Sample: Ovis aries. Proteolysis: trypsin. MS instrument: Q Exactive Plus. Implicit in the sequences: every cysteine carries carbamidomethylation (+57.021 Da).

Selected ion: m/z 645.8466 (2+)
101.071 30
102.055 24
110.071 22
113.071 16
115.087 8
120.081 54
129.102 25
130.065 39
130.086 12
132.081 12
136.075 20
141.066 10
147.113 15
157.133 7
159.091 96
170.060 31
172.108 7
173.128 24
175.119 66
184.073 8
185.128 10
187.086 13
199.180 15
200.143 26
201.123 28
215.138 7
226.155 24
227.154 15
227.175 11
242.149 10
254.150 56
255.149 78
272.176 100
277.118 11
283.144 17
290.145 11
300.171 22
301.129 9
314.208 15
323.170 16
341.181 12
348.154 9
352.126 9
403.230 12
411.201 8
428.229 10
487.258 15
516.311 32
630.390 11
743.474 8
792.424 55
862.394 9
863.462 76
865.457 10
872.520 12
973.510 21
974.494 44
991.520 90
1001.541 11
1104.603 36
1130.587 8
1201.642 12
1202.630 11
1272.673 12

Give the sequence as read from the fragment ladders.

The precursor, m/z 645.8466 with charge state 2+, has neutral mass 1289.679 Da.

Take water plus a proton (19.018) as the start and read the y series from the C-terminus:
y1 175.119: +156.101 = R
y2 290.145: +115.026 = D
y3 403.230: +113.085 = L/I
y4 516.311: +113.081 = L/I
y6 792.424: +276.113 = a mass that would fit E + F
y7 863.462: +71.038 = A
y8 991.520: +128.058 = Q
y9 1104.603: +113.083 = L/I
What is left from the last y ion to MH+: 186.08 = W

With a proton (1.007) as the starting point, the b ladder from the N-terminus reads:
b2 300.171: +299.164 = a mass that would fit L/I + W
b3 428.229: +128.058 = Q
b(n) 1001.541: +573.312 = residues not identified by this step
Gap between the last b ion and the whole peptide (MH+, less water): 271.13 = a mass that would fit D + R

The steps fix WLQA{276.113}LLDR, where a mass stands for residues that they leave open. L = Leu or Ile.

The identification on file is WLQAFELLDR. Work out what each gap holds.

Gap 276.113 -> FE (276.111)
Peptide mass: 1289.677 Da (calculated).

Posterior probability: 0.99
Identified fragments: imm(Q) at 101.071, imm(E) at 102.055, imm(F) at 120.081, imm(W) at 159.091, y1 at 175.119, int LL-CO at 199.180, int LL at 227.175, int LQ at 242.149, a2 at 272.176, int FE at 277.118, y2 at 290.145, b2 at 300.171, int AFE at 348.154, y3 at 403.230, b3-NH3 at 411.201, b3 at 428.229, y8-H2O++ at 487.258, y4 at 516.311, y6 at 792.424, y7 at 863.462, y8-H2O at 973.510, y8-NH3 at 974.494, y8 at 991.520, b8 at 1001.541, y9 at 1104.603